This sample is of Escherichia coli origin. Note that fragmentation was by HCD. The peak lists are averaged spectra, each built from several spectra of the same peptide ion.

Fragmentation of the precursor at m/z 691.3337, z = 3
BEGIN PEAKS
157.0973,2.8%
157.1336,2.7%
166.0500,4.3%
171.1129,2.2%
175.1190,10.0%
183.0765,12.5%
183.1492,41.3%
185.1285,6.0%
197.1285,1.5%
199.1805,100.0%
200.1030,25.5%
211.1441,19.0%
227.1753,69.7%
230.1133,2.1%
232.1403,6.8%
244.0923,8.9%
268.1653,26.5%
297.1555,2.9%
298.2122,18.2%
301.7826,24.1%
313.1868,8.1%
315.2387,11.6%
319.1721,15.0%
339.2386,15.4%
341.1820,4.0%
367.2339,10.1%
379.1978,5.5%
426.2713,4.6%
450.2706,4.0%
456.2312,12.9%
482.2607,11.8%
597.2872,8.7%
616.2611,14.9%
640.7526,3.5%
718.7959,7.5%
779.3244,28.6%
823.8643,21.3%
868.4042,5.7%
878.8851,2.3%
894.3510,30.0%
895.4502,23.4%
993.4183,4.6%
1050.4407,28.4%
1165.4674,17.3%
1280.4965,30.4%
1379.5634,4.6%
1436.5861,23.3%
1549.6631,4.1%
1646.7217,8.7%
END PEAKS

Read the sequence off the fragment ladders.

Precursor at m/z 691.3337 and 3+, hence neutral mass 2070.979 Da.

y ladder from the C-terminus, baseline water + proton = 19.018:
y1 175.1190: +156.1012 = R
y2 232.1403: +57.0213 = G
y3 319.1721: +87.0318 = S
y4 456.2312: +137.0591 = H
y ion 616.2611: +160.0299 = a gap that may be C + G (this step gives no order)
y ion 779.3244: +163.0633 = Y
y ion 894.3510: +115.0266 = D
y ion 993.4183: +99.0673 = V
y ion 1050.4407: +57.0224 = G
y ion 1165.4674: +115.0267 = D
y ion 1280.4965: +115.0291 = D
y ion 1379.5634: +99.0669 = V
y ion 1436.5861: +57.0227 = G
y ion 1549.6631: +113.0770 = L/I
y ion 1646.7217: +97.0586 = P
Mass difference, last y ion to MH+: 425.26 = residues not identified by this step

b series, read from the N-terminus, starting from a proton (1.007):
b2 227.1753: +226.1680 = a gap consistent with L/I + L/I
b3 298.2122: +71.0369 = A
b4 426.2713: +128.0591 = Q

Putting the steps together: [226.1680]AQPLGVDDGVDY[160.0299]HSGR. This is not a full sequence. L = Leu or Ile.

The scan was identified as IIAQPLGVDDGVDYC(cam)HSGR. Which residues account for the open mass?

Gap 226.1680 -> II (226.168)
Gap 160.0299 -> C(cam) (160.031)
Total: 2070.979 Da calculated, 2070.979 Da from the precursor.

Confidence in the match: very high
Explained peaks: int GV 157.10; int IA-CO 157.13; int LG 171.11; y1 175.12; int PL-CO 183.15; int IA 185.13; a2 199.18; int AQ 200.10; int PL 211.14; b2 227.18; y2 232.14; int PLG 268.17; int AQP 297.16; b3 298.21; int IAQ 313.19; y3 319.17; int PLGV 367.23; b4 426.27; y4 456.23; int PLGVD 482.26; int PLGVDD 597.29; y5 616.26; y11^2 640.75; y13^2 718.80; y6 779.32; y15^2 823.86; b16-H2O^2 868.40; y16-H2O^2 878.89; y7 894.35; y8 993.42; y9 1050.44; y10 1165.47; y11 1280.50; y12 1379.56; y13 1436.59; y14 1549.66; y15 1646.72